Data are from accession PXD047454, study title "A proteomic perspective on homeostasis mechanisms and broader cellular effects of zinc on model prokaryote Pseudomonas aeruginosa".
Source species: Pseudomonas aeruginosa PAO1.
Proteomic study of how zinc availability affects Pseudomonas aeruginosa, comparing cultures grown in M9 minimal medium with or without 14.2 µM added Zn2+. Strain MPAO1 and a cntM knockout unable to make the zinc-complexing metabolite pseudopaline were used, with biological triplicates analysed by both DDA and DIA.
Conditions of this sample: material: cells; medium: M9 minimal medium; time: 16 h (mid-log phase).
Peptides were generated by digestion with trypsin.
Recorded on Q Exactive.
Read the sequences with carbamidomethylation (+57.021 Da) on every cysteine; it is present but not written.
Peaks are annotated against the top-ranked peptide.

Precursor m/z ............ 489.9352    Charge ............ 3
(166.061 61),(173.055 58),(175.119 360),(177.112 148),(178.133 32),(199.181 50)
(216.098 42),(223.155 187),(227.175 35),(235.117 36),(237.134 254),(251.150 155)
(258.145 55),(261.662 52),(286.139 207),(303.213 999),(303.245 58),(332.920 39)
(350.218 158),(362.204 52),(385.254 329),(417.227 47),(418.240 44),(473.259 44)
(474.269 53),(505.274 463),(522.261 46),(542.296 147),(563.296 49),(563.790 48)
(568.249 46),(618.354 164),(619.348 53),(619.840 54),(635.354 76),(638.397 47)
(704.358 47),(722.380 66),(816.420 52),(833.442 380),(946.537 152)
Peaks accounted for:
  175.119 y1 +R
  303.213 y2 +K
  418.240 y3 +D
  505.274 y4 +S
  618.354 y5 +I
  833.442 y7 +SQ
  417.227 y7 2+
  946.537 y8 +I
  542.296 y9 2+ +H
  173.055 b2 +DG
  286.139 b3 +L
  522.261 b5 +VH
  635.354 b6 +I
  722.380 b7 +S
  816.420 y7-NH3
  473.259 b9-H2O 2+
  258.145 a3
  216.098 internal-SQ
  223.155 internal-HI-CO
  237.134 internal-VH
  251.150 internal-HI
  350.218 internal-LVH
Proposed peptide: DGLVHISQISDKR
Match probability: 0.99
Lower-ranked matches: n/a
Modified residues: none; Elemental formula: C62H106N20O21; Calculated monoisotopic mass: 1466.7841 Da; Error: -0.3 ppm; Cleavages seen: 11 of 12; Source protein: Polyribonucleotide nucleotidyltransferase (pnp, Q9HV59); Residues: 647-659; Precursor neutral mass: 1466.784 Da; Residues the ladder does not order: D1-G2